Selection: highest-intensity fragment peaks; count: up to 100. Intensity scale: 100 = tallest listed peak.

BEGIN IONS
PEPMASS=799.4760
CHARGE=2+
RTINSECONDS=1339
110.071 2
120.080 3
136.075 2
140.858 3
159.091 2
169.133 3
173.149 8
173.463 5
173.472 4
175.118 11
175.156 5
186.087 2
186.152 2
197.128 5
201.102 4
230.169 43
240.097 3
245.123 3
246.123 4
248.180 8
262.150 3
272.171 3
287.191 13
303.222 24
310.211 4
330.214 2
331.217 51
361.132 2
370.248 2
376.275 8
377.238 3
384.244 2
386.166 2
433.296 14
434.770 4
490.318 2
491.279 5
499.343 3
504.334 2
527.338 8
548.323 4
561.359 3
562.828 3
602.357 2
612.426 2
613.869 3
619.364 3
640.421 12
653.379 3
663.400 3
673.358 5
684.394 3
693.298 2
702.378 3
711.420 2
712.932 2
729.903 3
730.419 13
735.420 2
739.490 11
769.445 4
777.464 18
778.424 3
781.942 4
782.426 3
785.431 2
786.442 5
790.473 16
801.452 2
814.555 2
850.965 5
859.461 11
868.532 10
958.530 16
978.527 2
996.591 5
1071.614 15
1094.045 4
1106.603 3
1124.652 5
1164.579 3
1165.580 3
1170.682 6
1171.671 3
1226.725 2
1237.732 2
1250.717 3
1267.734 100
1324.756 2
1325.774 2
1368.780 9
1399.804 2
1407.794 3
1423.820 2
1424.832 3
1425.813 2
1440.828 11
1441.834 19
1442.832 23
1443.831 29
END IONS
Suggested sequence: [+229.1629]-TPVIVEQQLVSR
Posterior probability: 99%
Mods: a TMT 6/10/11-plex tag on the N-terminus | Monoisotopic mass: 1596.9402 Da | Error: -1.7 ppm | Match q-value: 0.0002 | Organism: Chaetomium thermophilum | Measured neutral mass: 1596.937 Da
Assigned peaks: 1267.734: y11 | 331.217: b1 | 230.169: cleaved tag | 303.222: a1 | 958.530: y8 | 790.473: precursor-H2O²⁺ | 1071.614: y9 | 730.419: y6 | 640.421: b4 | 859.461: y7 | 175.118: y1 | 739.490: b5 | 868.532: b6 | 527.338: b3 | 1170.682: y10 | 996.591: b7 | 197.128: int. PV | 1124.652: b8 | 310.211: int. PVI | 169.133: int. PV-CO | 1424.832: b11 iso1 | 245.123: y2-NH3 | 262.150: y2 | 1250.717: y11-NH3 | 499.343: a3 | 1237.732: b9 | 612.426: a4 | 1423.820: b11 | 602.357: y5 | 386.166: int. EQQ

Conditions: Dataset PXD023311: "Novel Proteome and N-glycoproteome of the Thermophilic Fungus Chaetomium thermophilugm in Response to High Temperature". Sample species: Thermochaetoides thermophila. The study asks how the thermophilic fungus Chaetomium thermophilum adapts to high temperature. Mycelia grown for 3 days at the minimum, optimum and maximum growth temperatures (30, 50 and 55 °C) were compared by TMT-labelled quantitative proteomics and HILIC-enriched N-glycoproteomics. Conditions of this sample: strain: CGMCC 3.17990; material: mycelium; medium: CCM medium; time: 3 days growth; temperature: 30, 50 and 55 °C mixed in one TMT set; fraction: 10. Proteolytic enzyme: trypsin. Measured on Q Exactive Plus (HCD).